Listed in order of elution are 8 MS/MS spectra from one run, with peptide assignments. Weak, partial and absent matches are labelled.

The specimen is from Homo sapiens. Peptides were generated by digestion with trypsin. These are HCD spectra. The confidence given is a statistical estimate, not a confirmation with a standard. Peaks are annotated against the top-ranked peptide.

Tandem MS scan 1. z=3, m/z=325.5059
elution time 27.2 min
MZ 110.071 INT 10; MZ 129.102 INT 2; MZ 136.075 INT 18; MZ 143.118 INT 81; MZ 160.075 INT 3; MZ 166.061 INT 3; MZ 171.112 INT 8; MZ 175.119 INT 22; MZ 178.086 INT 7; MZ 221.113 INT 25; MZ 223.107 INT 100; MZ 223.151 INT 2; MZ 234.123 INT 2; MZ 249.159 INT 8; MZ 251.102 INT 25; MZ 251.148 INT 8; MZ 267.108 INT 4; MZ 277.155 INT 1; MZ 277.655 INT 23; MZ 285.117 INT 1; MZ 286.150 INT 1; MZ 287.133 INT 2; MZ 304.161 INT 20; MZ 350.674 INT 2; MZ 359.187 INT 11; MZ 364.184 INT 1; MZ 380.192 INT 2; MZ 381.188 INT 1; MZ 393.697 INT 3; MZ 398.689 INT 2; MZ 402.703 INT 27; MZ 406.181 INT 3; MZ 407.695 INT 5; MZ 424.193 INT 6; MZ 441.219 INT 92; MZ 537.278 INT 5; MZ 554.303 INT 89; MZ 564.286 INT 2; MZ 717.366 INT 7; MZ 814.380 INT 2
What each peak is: immonium H at 110.071, immonium Y at 136.075, a2 at 143.118, b2 at 171.112, y1 at 175.119, y3^2+ at 221.113, internal-SY-28 at 223.107, internal-YI-28 at 249.159, internal-SY at 251.102, internal-IH at 251.148, internal-HQ[Deamidated] at 267.108, internal-YI at 277.155, y4^2+ at 277.655, y2-18 at 286.150, y2-17 at 287.133, y2 at 304.161, y5-17^2+ at 350.674, y5^2+ at 359.187, internal-LSY at 364.184, internal-IHQ[Deamidated] at 380.192, y6-18^2+ at 393.697, y6^2+ at 402.703, y3-17 at 424.193, y3 at 441.219, y4-17 at 537.278, y4 at 554.303, y5 at 717.366
Hits:
#1 GLSYIHQ[Deamidated]R	high
PTMs: deamidation on Q7
Formula: C43H67N13O13
Precursor mass error: -2.3 ppm
Share of listed intensity explained: 95%
Measured neutral mass: 973.496 Da

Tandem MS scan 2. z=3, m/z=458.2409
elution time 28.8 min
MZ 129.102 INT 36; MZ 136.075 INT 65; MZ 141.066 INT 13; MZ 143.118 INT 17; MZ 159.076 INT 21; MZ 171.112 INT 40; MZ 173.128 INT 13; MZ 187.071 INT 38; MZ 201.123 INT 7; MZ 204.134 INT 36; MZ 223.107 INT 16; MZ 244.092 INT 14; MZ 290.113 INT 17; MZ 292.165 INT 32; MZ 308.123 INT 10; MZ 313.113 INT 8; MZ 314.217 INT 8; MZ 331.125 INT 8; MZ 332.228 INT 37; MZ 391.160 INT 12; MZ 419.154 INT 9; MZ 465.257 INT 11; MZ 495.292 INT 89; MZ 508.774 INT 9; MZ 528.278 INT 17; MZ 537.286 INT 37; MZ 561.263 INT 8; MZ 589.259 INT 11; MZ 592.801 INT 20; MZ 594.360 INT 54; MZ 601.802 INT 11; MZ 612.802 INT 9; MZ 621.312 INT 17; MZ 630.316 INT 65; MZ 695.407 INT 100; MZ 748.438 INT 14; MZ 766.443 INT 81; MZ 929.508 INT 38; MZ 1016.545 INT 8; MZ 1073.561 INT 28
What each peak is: y1-18 at 129.102, immonium Y at 136.075, a2 at 143.118, internal-GE-28 at 159.076, b2 at 171.112, internal-TV-28 at 173.128, internal-GE at 187.071, internal-TV at 201.123, y2 at 204.134, internal-GEG at 244.092, internal-GSY-18 at 290.113, internal-YK at 292.165, internal-GSY at 308.123, y3-18 at 314.217, internal-GEGS at 331.125, y3 at 332.228, y8^2+ at 465.257, y4 at 495.292, y9^2+ at 508.774, y10-18^2+ at 528.278, y10^2+ at 537.286, b6-18 at 589.259, y11-18^2+ at 592.801, y5 at 594.360, y11^2+ at 601.802, y12-18^2+ at 621.312, y12^2+ at 630.316, y6 at 695.407, y7-18 at 748.438, y7 at 766.443, y8 at 929.508, y9 at 1016.545, y10 at 1073.561
Hits:
#1 LGEGSYATVYKGK	high
PTMs: none
Formula: C62H97N15O20
Precursor mass error: -1.9 ppm
Share of listed intensity explained: 93%
Measured neutral mass: 1371.701 Da

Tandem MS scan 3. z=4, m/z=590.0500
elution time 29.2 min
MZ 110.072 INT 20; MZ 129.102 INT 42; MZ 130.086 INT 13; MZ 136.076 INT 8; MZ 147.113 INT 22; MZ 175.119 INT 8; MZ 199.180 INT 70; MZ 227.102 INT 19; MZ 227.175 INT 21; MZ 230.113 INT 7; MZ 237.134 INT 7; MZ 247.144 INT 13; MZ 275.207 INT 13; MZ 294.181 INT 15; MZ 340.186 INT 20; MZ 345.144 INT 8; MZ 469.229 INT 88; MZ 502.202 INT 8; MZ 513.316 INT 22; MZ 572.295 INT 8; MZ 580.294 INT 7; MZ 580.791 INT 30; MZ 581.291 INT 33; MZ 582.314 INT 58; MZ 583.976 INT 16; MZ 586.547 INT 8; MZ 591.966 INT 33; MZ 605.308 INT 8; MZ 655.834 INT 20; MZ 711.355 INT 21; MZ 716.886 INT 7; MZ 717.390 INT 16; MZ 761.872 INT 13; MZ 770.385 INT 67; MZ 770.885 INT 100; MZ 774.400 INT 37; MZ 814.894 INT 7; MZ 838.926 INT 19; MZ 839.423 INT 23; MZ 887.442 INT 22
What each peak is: y1-18 at 129.102, y1-17 at 130.086, y1 at 147.113, y2 at 275.207, y14^3+ at 591.966, y11^2+ at 716.886, y12^2+ at 774.400, y13^2+ at 838.926, y13^2+ iso1 at 839.423, y14^2+ at 887.442
Hits:
#1 [Acetyl]-EGLELPEDEEEKKKQEEKK	fairly high
PTMs: acetylation on the N-terminus
Formula: C100H165N25O40
Precursor mass error: +2.7 ppm
Share of listed intensity explained: 24%
Measured neutral mass: 2356.171 Da

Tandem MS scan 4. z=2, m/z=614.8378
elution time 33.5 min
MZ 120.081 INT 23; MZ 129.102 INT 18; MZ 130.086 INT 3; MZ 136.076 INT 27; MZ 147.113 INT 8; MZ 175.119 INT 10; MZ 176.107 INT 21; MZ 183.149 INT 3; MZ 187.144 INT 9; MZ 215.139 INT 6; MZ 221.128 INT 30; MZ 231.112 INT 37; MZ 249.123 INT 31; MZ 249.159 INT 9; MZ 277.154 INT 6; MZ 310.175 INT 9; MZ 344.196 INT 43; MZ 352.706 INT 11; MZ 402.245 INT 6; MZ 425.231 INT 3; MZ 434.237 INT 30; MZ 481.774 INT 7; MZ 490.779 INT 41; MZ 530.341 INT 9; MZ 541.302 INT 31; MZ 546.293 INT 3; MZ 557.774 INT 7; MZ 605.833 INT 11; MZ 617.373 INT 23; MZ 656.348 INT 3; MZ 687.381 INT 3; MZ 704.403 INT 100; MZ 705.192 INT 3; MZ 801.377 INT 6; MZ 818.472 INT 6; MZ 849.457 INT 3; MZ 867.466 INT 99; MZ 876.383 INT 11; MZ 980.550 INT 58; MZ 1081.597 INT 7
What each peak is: immonium F at 120.081, immonium Y at 136.076, y1 at 175.119, internal-TL-28 at 187.144, internal-TL at 215.139, a2 at 221.128, b2-18 at 231.112, b2 at 249.123, internal-LY-28 at 249.159, internal-LY at 277.154, b3-18 at 344.196, y6^2+ at 352.706, y3 at 402.245, y7-18^2+ at 425.231, y7^2+ at 434.237, y8-18^2+ at 481.774, y8^2+ at 490.779, y4 at 530.341, y9^2+ at 541.302, prec-18^2+ at 605.833, y5 at 617.373, y6-17 at 687.381, y6 at 704.403, y7-18 at 849.457, y7 at 867.466, y8 at 980.550, y9 at 1081.597
Hits:
#1 FTLYSSKNLR	high
PTMs: none
Formula: C56H89N15O16
Precursor mass error: -0.1 ppm
Share of listed intensity explained: 87%
Measured neutral mass: 1227.661 Da

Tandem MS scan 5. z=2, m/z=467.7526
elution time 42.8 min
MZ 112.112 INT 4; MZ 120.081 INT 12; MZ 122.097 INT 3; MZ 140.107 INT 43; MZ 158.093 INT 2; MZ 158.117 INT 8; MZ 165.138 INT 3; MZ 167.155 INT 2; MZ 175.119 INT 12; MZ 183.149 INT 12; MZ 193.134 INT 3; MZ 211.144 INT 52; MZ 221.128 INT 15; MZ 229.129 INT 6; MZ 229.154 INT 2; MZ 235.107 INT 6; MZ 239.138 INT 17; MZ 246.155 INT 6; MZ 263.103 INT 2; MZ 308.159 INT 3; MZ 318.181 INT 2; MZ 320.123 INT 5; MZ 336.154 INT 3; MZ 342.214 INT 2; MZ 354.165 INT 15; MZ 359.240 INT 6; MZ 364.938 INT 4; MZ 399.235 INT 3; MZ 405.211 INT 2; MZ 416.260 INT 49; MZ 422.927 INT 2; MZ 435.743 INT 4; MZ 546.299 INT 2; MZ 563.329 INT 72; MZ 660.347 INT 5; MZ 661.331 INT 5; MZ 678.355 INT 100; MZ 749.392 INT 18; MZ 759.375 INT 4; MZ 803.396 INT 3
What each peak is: immonium F at 120.081, y1-17 at 158.093, y1 at 175.119, y2-17 at 229.129, a2 at 229.154, internal-DF-28 at 235.107, b2-18 at 239.138, y2 at 246.155, internal-DF at 263.103, internal-FGL at 318.181, internal-DFG at 320.123, y3-17 at 342.214, b3-18 at 354.165, y3 at 359.240, y4-17 at 399.235, y4 at 416.260, y5-17 at 546.299, y5 at 563.329, y6-18 at 660.347, y6-17 at 661.331, y6 at 678.355
Hits:
#1 [Acetyl]-ITDFGLAR	high
PTMs: acetylation on the N-terminus
Formula: C42H67N11O13
Precursor mass error: -1.4 ppm
Share of listed intensity explained: 64%
Measured neutral mass: 933.491 Da

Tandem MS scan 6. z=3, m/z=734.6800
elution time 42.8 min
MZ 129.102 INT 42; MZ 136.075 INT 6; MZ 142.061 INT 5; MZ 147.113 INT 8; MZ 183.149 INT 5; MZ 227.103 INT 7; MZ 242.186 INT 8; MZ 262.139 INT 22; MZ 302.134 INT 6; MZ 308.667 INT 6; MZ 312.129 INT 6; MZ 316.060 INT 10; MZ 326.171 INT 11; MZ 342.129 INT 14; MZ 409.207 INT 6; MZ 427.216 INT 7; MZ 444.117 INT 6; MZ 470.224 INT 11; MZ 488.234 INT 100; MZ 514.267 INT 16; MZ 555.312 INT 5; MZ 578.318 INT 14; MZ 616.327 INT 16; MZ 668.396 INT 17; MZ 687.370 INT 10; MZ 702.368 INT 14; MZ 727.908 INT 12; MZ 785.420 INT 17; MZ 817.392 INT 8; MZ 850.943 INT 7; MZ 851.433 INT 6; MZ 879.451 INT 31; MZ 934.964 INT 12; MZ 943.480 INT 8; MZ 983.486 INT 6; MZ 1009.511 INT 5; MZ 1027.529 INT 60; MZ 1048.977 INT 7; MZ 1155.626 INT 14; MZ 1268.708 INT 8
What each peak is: y1-18 at 129.102, y1 at 147.113, internal-PE at 227.103, internal-IK at 242.186, y2 at 262.139, internal-DSV at 302.134, internal-PLD at 326.171, internal-PED at 342.129, internal-PLDT at 427.216, y4-18 at 470.224, y4 at 488.234, y9^2+ at 514.267, y10^2+ at 578.318, y6 at 702.368, y13^2+ at 727.908, y14^2+ at 785.420, y7 at 817.392, y15^2+ at 850.943, y16^2+ at 879.451, y17-17^2+ at 934.964, y17^2+ at 943.480, y9-18 at 1009.511, y9 at 1027.529, y10 at 1155.626, y11 at 1268.708
Hits:
#1 [Acetyl]-NC[Carbamidomethyl]QGMDSVIKPLDTIPEDK	fairly high
PTMs: acetylation on the N-terminus and carbamidomethylation on C2
Formula: C92H152N24O34S2
Precursor mass error: -7.4 ppm
Share of listed intensity explained: 80%
Measured neutral mass: 2201.018 Da

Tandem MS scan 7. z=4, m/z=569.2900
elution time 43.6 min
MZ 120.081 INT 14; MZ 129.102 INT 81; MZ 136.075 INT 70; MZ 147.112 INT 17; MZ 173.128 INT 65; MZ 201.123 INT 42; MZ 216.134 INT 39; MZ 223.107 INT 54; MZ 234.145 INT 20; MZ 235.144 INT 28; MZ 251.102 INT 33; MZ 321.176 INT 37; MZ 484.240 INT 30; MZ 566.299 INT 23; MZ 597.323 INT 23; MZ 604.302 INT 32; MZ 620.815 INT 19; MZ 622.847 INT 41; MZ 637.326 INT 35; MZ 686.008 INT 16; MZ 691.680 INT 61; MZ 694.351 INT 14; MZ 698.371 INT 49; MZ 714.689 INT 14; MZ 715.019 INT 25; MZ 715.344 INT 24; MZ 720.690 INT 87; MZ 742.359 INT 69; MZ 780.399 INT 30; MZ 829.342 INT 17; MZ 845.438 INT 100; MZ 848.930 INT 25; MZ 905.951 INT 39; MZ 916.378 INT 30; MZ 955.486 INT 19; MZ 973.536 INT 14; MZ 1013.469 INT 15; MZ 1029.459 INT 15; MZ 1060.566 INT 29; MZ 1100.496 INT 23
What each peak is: y1-18 at 129.102, immonium Y at 136.075, y1 at 147.112, a2 at 173.128, b2 at 201.123, y15^3+ at 566.299, y11^2+ at 622.847, b6 at 715.344, y14^2+ at 780.399, y7 at 845.438, y15^2+ at 848.930, y8 at 973.536, y9 at 1060.566
Hits:
#1 LSYVN[Deamidated]HAEDLASKLLQC[Carbamidomethyl]SPK	low
#2 LSYVNHAEDLASKLLQC[Carbamidomethyl]SPK with an M+1 precursor	low
A deamidated peptide is hard to tell from a heavier isotope of the unmodified one.
Measured neutral mass: 2273.131 Da

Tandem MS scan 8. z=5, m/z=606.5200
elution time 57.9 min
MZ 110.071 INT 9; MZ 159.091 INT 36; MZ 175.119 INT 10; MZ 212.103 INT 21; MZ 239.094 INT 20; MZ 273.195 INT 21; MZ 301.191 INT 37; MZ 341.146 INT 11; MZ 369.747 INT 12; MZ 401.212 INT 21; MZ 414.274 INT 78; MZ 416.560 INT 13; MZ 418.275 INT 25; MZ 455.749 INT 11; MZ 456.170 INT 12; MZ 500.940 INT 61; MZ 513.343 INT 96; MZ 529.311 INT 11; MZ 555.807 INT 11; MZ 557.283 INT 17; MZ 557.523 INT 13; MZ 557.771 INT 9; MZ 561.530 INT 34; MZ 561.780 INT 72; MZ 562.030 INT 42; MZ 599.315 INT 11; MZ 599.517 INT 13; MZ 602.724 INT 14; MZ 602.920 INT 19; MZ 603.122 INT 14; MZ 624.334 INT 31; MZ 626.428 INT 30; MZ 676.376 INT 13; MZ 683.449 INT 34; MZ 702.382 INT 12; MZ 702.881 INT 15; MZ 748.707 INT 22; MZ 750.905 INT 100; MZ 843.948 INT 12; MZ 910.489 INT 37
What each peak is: immonium H at 110.071, immonium W at 159.091, y1 at 175.119, internal-PNE at 341.146, y3 at 401.212, y10^3+ at 416.560, y7^2+ at 455.749, internal-PNED at 456.170, y13^3+ at 500.940, y4 at 529.311, y9^2+ at 555.807, prec-18^5+ at 602.920, prec-17^5+ at 603.122, y10^2+ at 624.334, y5 at 676.376, y12^2+ at 702.382, y12^2+ iso1 at 702.881, y13^2+ at 750.905, y14^2+ at 843.948, y7 at 910.489
Hits:
#1 [Acetyl]-IFLVLGTPNEDTWPGVHSLPHFKPER	fairly high
PTMs: acetylation on the N-terminus
Formula: C142H210N36O38
Precursor mass error: +1.0 ppm
Share of listed intensity explained: 43%
Measured neutral mass: 3027.564 Da